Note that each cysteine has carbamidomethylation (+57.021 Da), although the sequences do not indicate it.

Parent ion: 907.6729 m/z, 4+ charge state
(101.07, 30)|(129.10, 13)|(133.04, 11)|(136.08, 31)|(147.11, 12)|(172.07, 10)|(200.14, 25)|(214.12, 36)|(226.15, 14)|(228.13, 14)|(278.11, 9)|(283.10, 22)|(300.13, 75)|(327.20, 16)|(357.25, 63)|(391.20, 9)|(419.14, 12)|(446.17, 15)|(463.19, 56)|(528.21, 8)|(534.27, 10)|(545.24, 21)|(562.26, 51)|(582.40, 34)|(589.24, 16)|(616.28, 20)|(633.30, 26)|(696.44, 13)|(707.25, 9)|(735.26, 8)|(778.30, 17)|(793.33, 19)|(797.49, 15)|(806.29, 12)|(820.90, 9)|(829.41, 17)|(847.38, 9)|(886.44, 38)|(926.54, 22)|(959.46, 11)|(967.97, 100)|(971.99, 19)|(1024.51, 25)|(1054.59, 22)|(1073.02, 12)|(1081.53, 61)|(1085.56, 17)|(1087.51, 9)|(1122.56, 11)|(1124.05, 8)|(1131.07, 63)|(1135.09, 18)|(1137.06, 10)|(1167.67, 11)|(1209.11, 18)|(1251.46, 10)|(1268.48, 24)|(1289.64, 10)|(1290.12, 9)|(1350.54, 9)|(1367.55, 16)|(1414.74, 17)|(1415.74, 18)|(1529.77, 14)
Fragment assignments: y1 +K = 147.11; y3 +PI = 357.25; y5 +PK = 582.40; y6 +N = 696.44; y7 +T = 797.49; y8 +E = 926.54; y9 +Q = 1054.59; y10 +L = 1167.67; y12 +SC = 1414.74; y13 +D = 1529.77; y14++ +Q = 829.41; y15++ +N = 886.44; y16++ +Y = 967.97; y17++ +I = 1024.51; y18++ +N = 1081.53; y19++ +V = 1131.07; y21++ +GV = 1209.11; b2 +NG = 172.07; b3 +Q = 300.13; b4 +Y = 463.19; b5 +V = 562.26; b6 +A = 633.30; b7 +C = 793.33; b12 = 1268.48; b13 +V = 1367.55; y1-H2O = 129.10; y14-NH3++ = 820.90; y16-NH3++ = 959.46; y18-NH3++ = 1073.02; y19-NH3++ = 1122.56; b3-NH3 = 283.10; b4-NH3 = 446.17; b5-NH3 = 545.24; b12-NH3 = 1251.46; internal NI-CO = 200.14; internal VN = 214.12; internal PK = 226.15; internal NI = 228.13; internal YN = 278.11; internal VNI = 327.20; internal QYV = 391.20; internal CGSN = 419.14; imm(Q) = 101.07; imm(C(cam)) = 133.04; imm(Y) = 136.08; y12 iso1 = 1415.74
Match: NGQYVACGSNCGVVNIYNQDSCLQETNPKPIK
Probability correct: 99%
Calculated mass: 3626.6552 Da
Mass error: +2.0 ppm
Bonds covered: 24 of 31
Source protein: U3 small nucleolar RNA-associated protein 18 homolog (UTP18, Q9Y5J1)
Protein's organism: Homo sapiens
Stretches of unproven order: N1-G2, G8-C11, S21-C22, P28-K29, P30-I31

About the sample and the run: Source species: Homo sapiens. The sample: extract: whole proteome; method: triplex SILAC (light/medium/heavy), basic reversed-phase fractionation, Q Exactive; silac mix: light DMSO, medium lenalidomide 1 uM, heavy lenalidomide 10 uM; fraction: 03. The proteins underwent trypsin digestion. The peptide ions were fragmented by HCD.